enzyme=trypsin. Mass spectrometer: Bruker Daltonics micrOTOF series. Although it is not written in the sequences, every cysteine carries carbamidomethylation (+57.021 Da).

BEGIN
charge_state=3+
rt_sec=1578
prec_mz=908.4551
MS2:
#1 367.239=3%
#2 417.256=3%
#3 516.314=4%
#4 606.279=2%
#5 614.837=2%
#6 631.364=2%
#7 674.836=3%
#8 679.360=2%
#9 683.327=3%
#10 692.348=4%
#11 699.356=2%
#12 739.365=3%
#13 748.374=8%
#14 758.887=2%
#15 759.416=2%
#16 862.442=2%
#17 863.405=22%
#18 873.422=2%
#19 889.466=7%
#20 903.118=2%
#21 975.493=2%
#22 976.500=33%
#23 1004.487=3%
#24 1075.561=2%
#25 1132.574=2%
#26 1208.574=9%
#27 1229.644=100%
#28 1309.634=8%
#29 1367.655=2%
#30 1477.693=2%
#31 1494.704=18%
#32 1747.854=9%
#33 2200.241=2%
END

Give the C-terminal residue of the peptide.
Lysine [K].

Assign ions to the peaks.
748.374 [y(8)]; 863.405 [y(9) +N[Deamidated]]; 976.500 [y(10) +I]; 1075.561 [y(11) +V]; 1132.574 [y(12) +G]; 1229.644 [y(13) +P]; 679.360 [y(14)++ +Q]; 417.256 [b(4)]; 516.314 [b(5) +V]; 889.466 [b(8) +NCV]; 1004.487 [b(9) +D]; 1208.574 [b(11) +GF]; 1309.634 [b(12) +T]; 1494.704 [b(14) +GQ]; 1747.854 [b(17) +PGV]; 699.356 [y(15)-NH3++]; 1477.693 [b(14)-NH3]

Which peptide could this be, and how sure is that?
{"LVGFVNCVDGFTGQPGVIN[Deamidated]GASDTIGK": "90%"}